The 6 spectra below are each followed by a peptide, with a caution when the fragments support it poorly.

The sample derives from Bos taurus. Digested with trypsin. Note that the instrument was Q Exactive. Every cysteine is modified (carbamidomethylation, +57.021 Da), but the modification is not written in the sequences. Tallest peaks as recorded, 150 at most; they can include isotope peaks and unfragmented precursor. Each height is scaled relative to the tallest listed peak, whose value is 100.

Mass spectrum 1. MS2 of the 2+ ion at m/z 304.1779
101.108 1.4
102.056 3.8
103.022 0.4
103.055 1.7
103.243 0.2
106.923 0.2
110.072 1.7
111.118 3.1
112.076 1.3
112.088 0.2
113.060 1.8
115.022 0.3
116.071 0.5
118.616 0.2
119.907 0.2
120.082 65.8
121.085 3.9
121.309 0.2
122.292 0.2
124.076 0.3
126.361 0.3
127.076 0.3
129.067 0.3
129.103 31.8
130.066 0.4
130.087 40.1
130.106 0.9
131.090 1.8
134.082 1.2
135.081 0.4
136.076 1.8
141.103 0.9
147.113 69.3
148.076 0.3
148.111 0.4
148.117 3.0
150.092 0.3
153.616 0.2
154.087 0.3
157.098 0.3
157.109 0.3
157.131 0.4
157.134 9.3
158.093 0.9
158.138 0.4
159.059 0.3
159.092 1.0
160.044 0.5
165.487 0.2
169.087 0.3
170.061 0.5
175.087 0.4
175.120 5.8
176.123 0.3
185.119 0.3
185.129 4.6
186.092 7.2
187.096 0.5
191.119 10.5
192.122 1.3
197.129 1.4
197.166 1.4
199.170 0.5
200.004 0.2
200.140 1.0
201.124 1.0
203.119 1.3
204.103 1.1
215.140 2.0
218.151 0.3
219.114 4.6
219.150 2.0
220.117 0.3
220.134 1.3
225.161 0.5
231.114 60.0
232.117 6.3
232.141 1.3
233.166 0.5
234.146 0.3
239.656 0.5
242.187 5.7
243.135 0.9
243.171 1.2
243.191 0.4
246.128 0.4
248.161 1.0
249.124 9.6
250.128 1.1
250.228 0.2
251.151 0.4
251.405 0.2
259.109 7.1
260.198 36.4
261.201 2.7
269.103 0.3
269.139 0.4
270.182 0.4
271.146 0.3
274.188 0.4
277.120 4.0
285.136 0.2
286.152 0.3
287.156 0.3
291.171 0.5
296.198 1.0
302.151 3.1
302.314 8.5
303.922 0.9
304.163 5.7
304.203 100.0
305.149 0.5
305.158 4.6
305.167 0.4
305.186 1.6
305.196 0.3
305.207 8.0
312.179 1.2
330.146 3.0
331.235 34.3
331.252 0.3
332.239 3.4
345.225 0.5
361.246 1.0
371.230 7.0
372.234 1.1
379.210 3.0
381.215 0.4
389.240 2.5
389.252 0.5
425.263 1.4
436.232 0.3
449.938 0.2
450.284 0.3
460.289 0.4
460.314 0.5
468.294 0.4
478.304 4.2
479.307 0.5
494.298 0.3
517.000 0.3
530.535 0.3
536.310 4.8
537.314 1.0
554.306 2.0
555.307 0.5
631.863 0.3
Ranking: not identified

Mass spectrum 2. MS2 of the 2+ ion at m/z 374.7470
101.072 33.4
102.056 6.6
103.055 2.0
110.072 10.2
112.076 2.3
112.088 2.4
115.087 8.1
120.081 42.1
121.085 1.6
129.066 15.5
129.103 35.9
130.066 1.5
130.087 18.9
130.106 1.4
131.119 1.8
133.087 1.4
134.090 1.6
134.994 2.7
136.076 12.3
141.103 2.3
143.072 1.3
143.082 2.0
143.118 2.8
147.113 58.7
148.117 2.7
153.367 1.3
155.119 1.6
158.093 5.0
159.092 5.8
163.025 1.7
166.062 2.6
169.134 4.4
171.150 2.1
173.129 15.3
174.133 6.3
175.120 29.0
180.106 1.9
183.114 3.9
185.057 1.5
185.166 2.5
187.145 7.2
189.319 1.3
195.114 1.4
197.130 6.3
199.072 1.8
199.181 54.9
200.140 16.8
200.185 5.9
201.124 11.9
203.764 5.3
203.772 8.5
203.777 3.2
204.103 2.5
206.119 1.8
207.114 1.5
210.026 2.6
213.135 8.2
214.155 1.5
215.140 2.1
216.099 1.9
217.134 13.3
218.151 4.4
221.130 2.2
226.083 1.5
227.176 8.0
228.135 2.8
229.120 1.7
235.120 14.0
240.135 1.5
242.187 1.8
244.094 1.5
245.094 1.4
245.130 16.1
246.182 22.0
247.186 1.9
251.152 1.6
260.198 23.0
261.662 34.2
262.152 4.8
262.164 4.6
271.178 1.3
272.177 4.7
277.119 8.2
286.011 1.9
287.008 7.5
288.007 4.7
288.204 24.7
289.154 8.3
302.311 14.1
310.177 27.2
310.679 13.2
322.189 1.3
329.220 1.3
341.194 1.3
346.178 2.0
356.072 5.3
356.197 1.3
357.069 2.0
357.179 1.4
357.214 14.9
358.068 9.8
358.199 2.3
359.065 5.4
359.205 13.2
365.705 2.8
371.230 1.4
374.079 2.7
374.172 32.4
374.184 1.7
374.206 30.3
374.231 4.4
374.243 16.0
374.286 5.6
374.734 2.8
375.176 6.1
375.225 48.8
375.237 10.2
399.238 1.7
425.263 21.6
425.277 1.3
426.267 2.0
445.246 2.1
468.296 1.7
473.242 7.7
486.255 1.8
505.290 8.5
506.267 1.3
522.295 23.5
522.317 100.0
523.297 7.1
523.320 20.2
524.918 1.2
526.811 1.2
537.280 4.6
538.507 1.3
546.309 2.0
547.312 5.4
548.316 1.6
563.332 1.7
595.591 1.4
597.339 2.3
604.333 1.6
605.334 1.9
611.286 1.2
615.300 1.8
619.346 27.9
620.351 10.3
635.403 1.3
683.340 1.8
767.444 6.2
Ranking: no confident match

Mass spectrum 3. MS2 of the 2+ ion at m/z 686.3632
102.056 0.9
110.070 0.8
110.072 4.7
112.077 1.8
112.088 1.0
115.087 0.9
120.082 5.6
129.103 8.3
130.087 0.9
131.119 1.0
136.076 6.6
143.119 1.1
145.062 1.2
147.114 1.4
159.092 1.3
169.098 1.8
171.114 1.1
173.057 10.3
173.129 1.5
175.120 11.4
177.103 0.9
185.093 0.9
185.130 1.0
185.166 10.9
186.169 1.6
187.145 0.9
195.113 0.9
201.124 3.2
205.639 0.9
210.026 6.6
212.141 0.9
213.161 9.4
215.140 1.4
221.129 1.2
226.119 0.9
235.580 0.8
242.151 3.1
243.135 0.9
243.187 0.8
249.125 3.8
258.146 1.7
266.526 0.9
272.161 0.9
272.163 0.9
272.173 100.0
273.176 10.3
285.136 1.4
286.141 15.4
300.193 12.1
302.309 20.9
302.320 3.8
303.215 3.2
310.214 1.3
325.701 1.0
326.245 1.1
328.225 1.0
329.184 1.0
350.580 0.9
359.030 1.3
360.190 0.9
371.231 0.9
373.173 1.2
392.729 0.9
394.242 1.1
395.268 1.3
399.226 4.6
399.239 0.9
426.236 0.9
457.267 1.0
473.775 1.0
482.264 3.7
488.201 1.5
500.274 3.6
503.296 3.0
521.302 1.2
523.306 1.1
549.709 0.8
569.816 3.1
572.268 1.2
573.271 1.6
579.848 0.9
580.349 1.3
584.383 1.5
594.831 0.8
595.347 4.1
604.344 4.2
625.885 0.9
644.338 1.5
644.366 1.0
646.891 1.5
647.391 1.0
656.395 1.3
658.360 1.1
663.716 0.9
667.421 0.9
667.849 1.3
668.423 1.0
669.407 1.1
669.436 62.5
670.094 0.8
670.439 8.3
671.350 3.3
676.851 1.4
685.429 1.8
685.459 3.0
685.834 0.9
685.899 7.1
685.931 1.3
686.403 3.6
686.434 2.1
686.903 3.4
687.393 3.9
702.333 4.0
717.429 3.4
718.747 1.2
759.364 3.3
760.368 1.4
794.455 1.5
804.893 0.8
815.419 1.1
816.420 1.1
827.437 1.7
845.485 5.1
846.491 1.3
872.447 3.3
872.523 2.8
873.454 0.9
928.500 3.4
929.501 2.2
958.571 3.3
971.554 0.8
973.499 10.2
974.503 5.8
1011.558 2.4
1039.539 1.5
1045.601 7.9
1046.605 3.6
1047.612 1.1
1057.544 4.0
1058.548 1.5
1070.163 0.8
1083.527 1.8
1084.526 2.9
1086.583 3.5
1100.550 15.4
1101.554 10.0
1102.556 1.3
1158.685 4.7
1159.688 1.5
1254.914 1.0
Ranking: none found

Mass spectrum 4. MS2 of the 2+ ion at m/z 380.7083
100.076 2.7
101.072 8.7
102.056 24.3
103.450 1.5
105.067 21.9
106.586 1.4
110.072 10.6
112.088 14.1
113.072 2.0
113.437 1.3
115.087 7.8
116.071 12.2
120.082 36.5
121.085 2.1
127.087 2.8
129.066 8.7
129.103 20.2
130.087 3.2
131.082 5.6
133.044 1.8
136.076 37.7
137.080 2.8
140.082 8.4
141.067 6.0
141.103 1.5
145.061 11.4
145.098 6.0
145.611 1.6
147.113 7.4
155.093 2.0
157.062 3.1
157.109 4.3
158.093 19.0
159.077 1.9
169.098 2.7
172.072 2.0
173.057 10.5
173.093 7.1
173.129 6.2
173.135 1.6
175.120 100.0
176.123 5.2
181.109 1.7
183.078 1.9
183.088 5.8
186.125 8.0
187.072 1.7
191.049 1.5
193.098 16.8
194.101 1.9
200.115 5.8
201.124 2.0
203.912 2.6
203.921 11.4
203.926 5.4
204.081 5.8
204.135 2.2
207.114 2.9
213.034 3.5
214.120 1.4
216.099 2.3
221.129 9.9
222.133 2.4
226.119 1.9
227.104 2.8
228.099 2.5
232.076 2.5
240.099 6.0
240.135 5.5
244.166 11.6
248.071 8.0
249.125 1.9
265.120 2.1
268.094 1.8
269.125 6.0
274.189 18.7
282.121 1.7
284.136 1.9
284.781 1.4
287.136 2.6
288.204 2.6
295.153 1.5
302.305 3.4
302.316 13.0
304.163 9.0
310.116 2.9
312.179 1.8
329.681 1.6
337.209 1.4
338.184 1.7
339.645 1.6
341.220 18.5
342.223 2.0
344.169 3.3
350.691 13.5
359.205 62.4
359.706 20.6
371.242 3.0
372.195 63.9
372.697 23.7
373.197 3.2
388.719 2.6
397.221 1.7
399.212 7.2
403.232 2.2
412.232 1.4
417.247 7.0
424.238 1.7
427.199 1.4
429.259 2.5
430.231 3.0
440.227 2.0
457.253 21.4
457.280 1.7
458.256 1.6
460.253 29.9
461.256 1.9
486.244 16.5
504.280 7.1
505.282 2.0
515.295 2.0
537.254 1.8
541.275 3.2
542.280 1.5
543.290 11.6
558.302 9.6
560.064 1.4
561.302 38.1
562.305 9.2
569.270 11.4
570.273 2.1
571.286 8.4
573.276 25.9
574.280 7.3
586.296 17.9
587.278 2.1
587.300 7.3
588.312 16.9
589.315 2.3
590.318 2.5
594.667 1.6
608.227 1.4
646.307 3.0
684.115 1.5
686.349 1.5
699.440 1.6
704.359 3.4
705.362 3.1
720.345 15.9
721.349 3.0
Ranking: no peptide assigned

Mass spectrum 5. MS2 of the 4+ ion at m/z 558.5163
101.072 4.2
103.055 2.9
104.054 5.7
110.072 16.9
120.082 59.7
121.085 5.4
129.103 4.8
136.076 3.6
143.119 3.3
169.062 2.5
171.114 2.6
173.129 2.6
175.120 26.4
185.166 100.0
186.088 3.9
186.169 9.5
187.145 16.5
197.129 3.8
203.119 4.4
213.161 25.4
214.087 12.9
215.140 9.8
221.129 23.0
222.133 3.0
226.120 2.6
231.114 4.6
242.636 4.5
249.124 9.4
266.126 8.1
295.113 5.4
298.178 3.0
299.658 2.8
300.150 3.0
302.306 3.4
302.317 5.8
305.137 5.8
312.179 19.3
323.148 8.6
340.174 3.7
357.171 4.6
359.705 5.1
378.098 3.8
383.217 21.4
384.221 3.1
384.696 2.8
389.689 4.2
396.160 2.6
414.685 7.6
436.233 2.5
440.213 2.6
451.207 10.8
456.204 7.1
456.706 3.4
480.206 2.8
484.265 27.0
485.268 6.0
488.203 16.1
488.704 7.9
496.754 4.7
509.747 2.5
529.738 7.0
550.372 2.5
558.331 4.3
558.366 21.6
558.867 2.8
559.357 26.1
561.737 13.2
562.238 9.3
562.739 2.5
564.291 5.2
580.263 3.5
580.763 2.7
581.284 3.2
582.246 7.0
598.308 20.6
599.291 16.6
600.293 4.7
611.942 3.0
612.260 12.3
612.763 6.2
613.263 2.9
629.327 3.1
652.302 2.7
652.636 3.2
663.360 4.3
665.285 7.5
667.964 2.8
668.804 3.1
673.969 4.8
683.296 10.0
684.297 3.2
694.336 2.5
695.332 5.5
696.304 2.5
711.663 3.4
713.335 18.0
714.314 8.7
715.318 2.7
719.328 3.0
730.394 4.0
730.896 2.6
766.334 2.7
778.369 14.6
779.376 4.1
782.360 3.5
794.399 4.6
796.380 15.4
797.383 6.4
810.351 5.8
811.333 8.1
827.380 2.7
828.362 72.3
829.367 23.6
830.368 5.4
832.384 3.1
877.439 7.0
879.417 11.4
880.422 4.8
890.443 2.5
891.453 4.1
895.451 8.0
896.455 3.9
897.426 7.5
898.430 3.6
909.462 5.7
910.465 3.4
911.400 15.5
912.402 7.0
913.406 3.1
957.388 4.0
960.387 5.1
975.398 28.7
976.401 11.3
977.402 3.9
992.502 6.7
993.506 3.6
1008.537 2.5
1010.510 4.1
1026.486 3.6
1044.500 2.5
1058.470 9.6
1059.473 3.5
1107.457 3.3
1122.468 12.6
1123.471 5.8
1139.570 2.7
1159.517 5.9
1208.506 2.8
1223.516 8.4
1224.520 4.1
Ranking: not identified

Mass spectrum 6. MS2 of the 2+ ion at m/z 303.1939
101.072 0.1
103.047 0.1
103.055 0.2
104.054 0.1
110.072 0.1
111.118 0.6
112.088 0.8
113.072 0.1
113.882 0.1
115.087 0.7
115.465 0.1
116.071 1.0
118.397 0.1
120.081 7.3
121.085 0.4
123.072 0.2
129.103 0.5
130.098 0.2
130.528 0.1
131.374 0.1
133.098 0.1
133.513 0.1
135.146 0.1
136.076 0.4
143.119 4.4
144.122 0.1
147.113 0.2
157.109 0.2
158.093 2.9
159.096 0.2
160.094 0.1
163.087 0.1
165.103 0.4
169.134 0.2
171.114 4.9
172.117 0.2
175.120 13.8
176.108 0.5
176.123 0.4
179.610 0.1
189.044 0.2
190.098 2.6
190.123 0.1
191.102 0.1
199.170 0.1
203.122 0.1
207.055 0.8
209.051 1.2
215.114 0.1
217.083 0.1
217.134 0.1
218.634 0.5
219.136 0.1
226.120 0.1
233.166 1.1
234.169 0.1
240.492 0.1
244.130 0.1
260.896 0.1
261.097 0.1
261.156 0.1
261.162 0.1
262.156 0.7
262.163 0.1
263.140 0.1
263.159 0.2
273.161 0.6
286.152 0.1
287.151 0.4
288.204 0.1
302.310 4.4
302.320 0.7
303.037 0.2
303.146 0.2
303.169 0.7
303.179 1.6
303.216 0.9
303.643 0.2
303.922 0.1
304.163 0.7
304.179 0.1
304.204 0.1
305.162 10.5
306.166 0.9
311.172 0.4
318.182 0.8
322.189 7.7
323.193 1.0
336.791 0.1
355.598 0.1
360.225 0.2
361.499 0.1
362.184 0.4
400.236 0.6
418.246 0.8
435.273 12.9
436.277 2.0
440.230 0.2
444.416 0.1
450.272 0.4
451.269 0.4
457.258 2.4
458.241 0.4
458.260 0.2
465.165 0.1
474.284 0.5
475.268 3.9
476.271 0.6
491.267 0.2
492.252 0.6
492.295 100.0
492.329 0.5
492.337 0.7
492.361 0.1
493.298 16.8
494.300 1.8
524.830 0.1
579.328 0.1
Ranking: no peptide assigned